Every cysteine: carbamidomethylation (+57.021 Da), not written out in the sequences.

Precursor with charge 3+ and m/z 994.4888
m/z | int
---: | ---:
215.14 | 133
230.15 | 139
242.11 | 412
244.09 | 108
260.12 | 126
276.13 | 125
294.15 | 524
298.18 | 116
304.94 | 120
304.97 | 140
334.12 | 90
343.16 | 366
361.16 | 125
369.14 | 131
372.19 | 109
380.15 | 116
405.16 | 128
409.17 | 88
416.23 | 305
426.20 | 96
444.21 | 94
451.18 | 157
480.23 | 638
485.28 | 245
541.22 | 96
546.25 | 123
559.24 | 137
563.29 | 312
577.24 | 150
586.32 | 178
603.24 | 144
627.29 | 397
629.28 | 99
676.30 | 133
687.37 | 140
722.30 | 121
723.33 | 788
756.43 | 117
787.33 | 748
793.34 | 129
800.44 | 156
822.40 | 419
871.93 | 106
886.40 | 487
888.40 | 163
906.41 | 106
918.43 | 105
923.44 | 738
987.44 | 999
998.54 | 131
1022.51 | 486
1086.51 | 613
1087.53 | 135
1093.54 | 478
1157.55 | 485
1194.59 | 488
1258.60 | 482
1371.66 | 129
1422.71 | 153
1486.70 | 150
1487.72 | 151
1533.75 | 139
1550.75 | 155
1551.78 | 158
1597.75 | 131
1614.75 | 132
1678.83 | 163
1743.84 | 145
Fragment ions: int(LT) 215.14 | y2-CH4SO 230.15 | b3-H2O 242.11 | int(QD) 244.09 | b3 260.12 | y2 294.15 | int(WM(+15.99)) 334.12 | b4-H2O 343.16 | int(KQD) 372.19 | int(TDY) 380.15 | int(STTD) 405.16 | y3-CH4SO 416.23 | b5-H2O 444.21 | int(TDYA) 451.18 | y3 480.23 | b6-H2O 559.24 | y4-CH4SO 563.29 | b6 577.24 | y4 627.29 | b7-H2O 722.30 | y5-CH4SO 723.33 | y5 787.33 | b8-H2O 793.34 | y6-CH4SO 822.40 | y14++ 871.93 | y6 886.40 | b9-H2O 906.41 | y7-CH4SO 923.44 | y7 987.44 | y8-CH4SO 1022.51 | y8 1086.51 | y9 1157.55 | y20-NH3++ 1194.59 | y10 1258.60 | y11 1371.66 | y12-CH4SO 1422.71 | y12 1486.70 | y12 isotope 1487.72 | y13-NH3 1597.75 | y13 1614.75
Possible sequences:
#1 TASTTDYALTTIKQDLTAVTVCFWM(+15.99)K, 0.99
Modified residues: oxidation on M25 | Elemental formula: C132H209N31O43S2 | Theoretical neutral mass: 2980.4562 Da | Precursor error: -3.9 ppm | Bond coverage: 15 of 25 | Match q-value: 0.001 | Residues whose order the peaks leave open: T1-S3, T4-D6, Y7-I12, M25-K26

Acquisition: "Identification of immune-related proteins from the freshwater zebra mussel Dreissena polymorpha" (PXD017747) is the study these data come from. In terms of species, the sample is from Dreissena polymorpha. Protein digestion was performed with trypsin. Measured on Q Exactive HF.